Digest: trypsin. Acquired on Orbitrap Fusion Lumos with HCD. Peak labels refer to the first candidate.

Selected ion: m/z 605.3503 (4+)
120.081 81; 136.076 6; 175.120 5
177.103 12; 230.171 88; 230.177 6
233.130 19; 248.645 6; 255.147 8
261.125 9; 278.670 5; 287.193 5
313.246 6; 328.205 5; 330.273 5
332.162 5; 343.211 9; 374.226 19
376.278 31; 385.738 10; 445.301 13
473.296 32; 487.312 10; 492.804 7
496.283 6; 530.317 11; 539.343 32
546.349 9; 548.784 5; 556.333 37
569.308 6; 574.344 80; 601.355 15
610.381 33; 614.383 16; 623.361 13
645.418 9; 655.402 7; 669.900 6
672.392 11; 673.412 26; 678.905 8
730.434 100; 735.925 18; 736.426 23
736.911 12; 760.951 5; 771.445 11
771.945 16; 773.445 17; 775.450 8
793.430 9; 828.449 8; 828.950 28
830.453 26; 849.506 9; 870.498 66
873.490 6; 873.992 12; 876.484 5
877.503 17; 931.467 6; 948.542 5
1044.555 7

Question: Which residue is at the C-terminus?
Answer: Residue: lysine (K).

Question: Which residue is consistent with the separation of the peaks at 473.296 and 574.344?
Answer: The gap comes to 101.048. The residue that fits is threonine (T), residue mass 101.048.

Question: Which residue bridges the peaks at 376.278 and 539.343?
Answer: A gap of 163.065 fits tyrosine (Y), residue mass 163.063.

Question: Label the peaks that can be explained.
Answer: 376.278 y1 +K(tmt), 539.343 y2 +Y, 610.381 y3 +A, 773.445 y4 +Y, 870.498 y5 +P, 614.383 y6++ +K(tmt), 678.905 y7++ +E, 735.925 y8++ +N, 771.445 y9++ +A, 873.490 y11++ +GF, 287.193 b1 +(tmt)-G, 374.226 b2 +S, 473.296 b3 +V, 574.344 b4 +T, 673.412 b5 +V, 730.434 b6 +G, 877.503 b7 +F, 948.542 b8 +A, 669.900 y7-H2O++, 556.333 b4-H2O, 655.402 b5-H2O, 445.301 a3, 546.349 a4, 645.418 a5, 849.506 a7, 233.130 internal-PY-CO, 261.125 internal-PY, 332.162 internal-PYA, 487.312 internal-EK(tmt), 601.355 internal-NEK(tmt), 672.392 internal-ANEK(tmt), 120.081 imm. F, 136.076 imm. Y, 230.171 whole tag, 736.426 y8++ iso1, 771.945 y9++ iso1, 873.992 y11++ iso1

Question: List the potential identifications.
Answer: (tmt)-GSVTVGFANEK(tmt)PYAYK(tmt) - 99%

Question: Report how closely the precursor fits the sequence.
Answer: The computed m/z is 605.3464; the error is therefore +6.5 ppm.

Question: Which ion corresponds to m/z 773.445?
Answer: Ion: y4. m/z: 773.445. Corresponds to the last 4 residues (YAYK), charge 1+.